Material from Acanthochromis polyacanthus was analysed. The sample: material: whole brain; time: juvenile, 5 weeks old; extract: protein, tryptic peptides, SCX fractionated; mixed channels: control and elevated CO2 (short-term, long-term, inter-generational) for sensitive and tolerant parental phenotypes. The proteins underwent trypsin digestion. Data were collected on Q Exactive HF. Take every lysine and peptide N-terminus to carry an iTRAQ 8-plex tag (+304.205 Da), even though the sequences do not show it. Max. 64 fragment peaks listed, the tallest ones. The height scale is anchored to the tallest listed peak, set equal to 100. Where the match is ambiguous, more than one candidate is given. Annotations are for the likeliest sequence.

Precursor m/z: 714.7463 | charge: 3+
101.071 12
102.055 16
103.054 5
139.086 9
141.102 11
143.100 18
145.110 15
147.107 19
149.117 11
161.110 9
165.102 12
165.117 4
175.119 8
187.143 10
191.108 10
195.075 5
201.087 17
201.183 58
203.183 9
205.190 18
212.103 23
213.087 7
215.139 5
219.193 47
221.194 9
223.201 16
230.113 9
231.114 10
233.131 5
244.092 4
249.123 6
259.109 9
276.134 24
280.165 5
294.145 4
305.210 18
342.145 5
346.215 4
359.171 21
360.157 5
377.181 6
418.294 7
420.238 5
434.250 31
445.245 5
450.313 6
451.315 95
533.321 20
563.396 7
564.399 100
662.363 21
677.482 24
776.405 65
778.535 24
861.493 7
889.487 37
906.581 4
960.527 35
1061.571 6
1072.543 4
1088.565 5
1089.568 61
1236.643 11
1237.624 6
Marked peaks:
451.32,y1
564.40,y2
677.48,y3
778.54,y4
906.58,y5
434.25,b1
533.32,b2
662.36,b3
776.41,b4
889.49,b5
960.53,b6
1089.57,b7
1236.64,b8
1072.54,b7-NH3
861.49,a5
1061.57,a7
187.14,int(TI-CO)
201.09,int(AE)
212.10,int(QT-H2O)
215.14,int(TI)
230.11,int(QT)
244.09,int(EN)
276.13,int(FQ)
359.17,int(FQT-H2O)
377.18,int(FQT)
101.07,imm(Q)
102.06,imm(E)
305.21,intact tag
Peptide call: EVENLAEFQTILK (firm)
Mods: only the fixed ones; Molecular formula: C83[13C]14H160N22[15N]2O29; Calculated mass: 2141.2193 Da; Error: -1.1 ppm; Share of listed intensity explained: 65%; Cleavages seen: 12 of 12; Protein's organism: Acanthochromis polyacanthus; Residues the ladder does not order: none